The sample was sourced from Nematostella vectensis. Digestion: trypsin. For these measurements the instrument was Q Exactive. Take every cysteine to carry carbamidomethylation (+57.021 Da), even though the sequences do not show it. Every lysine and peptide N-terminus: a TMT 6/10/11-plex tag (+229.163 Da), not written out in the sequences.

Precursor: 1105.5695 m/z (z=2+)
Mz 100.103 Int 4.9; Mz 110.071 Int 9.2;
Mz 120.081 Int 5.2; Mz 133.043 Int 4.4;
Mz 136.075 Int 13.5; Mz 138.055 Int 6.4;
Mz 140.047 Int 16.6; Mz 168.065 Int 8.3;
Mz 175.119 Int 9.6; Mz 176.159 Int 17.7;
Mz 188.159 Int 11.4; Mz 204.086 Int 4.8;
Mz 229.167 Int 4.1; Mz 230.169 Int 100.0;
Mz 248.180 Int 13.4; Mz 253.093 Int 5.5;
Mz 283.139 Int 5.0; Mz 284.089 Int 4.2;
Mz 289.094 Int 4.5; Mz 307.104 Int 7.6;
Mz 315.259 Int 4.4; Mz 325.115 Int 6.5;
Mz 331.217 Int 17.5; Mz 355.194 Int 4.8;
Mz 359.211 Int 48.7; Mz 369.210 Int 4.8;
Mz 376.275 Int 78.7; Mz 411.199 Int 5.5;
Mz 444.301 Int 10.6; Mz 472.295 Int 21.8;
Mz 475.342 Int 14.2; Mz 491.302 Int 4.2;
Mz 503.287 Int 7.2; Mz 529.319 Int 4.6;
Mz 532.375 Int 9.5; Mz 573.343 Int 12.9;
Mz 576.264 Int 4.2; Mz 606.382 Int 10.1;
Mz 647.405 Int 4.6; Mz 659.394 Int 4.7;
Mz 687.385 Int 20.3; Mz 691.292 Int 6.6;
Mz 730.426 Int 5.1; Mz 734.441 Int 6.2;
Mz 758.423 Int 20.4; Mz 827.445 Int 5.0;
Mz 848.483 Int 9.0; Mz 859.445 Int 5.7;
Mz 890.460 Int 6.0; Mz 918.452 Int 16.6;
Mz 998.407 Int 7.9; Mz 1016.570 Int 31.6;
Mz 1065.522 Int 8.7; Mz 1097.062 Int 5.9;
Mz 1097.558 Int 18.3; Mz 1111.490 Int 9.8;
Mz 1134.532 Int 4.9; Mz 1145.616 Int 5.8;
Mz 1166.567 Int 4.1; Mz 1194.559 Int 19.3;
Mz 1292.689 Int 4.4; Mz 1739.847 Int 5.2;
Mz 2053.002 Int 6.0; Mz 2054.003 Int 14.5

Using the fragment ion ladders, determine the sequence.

The precursor is at m/z 1105.5695, its charge is 2+, and its neutral mass is 2209.124 Da.

We read the y series from the C-terminus, starting from water plus a proton (19.018):
y1 376.275: +357.257 = K(+229.16)
y2 475.342: +99.067 = V
y3 606.382: +131.040 = M
y4 734.441: +128.059 = Q
y5 848.483: +114.042 = N
y7 1016.570: +168.087 = a gap consistent with A + P
y8 1145.616: +129.046 = E
y9 1292.689: +147.073 = F
How far from the last y ion to MH+? 917.44 = unidentified residues

The b ladder begins at 1.007 (a proton) and is read from the N-terminus:
b1 359.211: +358.204 = E with the terminal +229.16
b2 472.295: +113.084 = L/I
b3 573.343: +101.048 = T
b4 687.385: +114.042 = N
b5 758.423: +71.038 = A
b6 918.452: +160.029 = C(+57.02)
b7 1065.522: +147.070 = F
b8 1194.559: +129.037 = E

These steps get as far as ELTNACFE[gap 168.087]NQMVK, leaving the gaps open. L = Leu or Ile.

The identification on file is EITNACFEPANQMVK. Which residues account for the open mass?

Gap 168.087 -> PA (168.090)
Calculated mass 2209.128 Da; observed 2209.124 Da.

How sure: 99%
Fragment matches: immonium F = 120.081, immonium C(cam) = 133.043, whole tag = 230.169, int(PAN) = 283.139, a1 = 331.217, b1 = 359.211, y1 = 376.275, int(PANQ) = 411.199, a2 = 444.301, b2 = 472.295, y2 = 475.342, b3 = 573.343, y3 = 606.382, a4 = 659.394, b4 = 687.385, a5 = 730.426, y4 = 734.441, b5 = 758.423, y5 = 848.483, a6 = 890.460, b6 = 918.452, y7 = 1016.570, b7 = 1065.522, prec-NH3^2 = 1097.062, y8 = 1145.616, a8 = 1166.567, b8 = 1194.559, y9 = 1292.689